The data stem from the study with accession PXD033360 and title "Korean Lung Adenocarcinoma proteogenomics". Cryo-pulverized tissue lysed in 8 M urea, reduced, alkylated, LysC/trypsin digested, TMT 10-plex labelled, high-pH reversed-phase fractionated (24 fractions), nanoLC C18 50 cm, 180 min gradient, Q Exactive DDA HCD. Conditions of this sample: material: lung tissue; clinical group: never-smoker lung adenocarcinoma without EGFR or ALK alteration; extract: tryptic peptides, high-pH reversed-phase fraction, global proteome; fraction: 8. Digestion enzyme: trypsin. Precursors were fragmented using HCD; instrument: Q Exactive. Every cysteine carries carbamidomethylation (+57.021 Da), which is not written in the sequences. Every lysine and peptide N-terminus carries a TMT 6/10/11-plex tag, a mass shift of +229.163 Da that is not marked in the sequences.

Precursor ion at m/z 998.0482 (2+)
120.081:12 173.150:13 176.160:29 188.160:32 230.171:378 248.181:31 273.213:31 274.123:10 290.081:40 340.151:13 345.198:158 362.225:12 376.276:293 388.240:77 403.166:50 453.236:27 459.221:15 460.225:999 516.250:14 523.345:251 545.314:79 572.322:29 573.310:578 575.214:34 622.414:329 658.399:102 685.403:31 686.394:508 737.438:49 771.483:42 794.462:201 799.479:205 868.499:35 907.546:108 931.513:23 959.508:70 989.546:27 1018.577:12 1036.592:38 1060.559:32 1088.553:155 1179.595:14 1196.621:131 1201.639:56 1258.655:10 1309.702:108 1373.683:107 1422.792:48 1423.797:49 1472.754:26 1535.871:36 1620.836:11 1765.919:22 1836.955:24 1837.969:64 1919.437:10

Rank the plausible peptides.
DDIIICEIGDVFK - 99%

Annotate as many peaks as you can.
immonium F 120.08
tag ion 230.17
IC internal 274.12
CE internal 290.08
b1+ 345.20
y1+ 376.28
ICE internal 403.17
b2+ 460.23
IICE internal 516.25
y2+ 523.35
a3+ 545.31
b3+ 573.31
y3+ 622.41
a4+ 658.40
b4+ 686.39
y4+ 737.44
a5+ 771.48
y5+ 794.46
b5+ 799.48
y6+ 907.55
a6+ 931.51
b6+ 959.51
y7-H2O+ 1018.58
y7+ 1036.59
a7+ 1060.56
b7+ 1088.55
y8-NH3+ 1179.60
y8+ 1196.62
b8+ 1201.64
b9+ 1258.66
y9+ 1309.70
b10+ 1373.68
y10+ 1422.79
y10+ isotope 1423.80
b11+ 1472.75
y11+ 1535.87